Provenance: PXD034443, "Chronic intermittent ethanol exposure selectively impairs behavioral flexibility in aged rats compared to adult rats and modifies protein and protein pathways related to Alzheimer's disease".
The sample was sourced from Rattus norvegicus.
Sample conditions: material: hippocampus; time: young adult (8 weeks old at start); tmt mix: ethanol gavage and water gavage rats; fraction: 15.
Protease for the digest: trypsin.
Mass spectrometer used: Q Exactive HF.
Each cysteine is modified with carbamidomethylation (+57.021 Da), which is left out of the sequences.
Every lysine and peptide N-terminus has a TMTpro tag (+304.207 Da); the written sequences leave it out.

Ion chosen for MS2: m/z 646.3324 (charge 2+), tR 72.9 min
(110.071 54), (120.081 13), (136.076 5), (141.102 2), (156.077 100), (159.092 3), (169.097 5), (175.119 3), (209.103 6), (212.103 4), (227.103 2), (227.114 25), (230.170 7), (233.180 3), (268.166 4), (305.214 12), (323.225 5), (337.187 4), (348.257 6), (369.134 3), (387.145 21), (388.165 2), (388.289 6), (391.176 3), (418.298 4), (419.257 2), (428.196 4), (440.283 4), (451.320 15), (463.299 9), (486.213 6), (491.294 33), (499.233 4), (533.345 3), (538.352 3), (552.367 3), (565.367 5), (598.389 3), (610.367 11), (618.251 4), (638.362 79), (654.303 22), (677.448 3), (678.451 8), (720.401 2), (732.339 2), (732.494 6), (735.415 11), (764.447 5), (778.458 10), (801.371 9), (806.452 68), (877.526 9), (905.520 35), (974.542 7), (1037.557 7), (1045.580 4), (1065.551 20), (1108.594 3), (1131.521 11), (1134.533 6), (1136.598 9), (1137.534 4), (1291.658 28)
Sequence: WFPAVCAH (prob. 99%)
Mods: only the fixed ones; Elemental formula: C55[13C]7H87N13[15N]2O13S; Monoisotopic mass: 1290.6504 Da; Matched intensity: 80%; Backbone bonds with an ion: 7 of 7; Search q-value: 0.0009; Source protein: Double-stranded RNA-specific adenosine deaminase (Adar, P55266); Organism: Rattus norvegicus; Termini: one end was not made by the enzyme
Peak identities: {"110.071": "immonium H", "120.081": "immonium F", "141.102": "internal PA-CO", "156.077": "y1", "159.092": "immonium W", "169.097": "internal PA", "209.103": "y2-H2O", "227.114": "y2", "268.166": "internal PAV", "305.214": "tag ion", "369.134": "y3-H2O", "387.145": "y3", "428.196": "internal PAVC", "463.299": "a1", "486.213": "y4", "491.294": "b1", "499.233": "internal PAVCA", "610.367": "a2", "638.362": "b2", "654.303": "y6", "735.415": "b3", "778.458": "a4", "801.371": "y7", "806.452": "b4", "877.526": "a5", "905.520": "b5", "1037.557": "a6", "1065.551": "b6", "1108.594": "a7", "1136.598": "b7", "1291.658": "p"}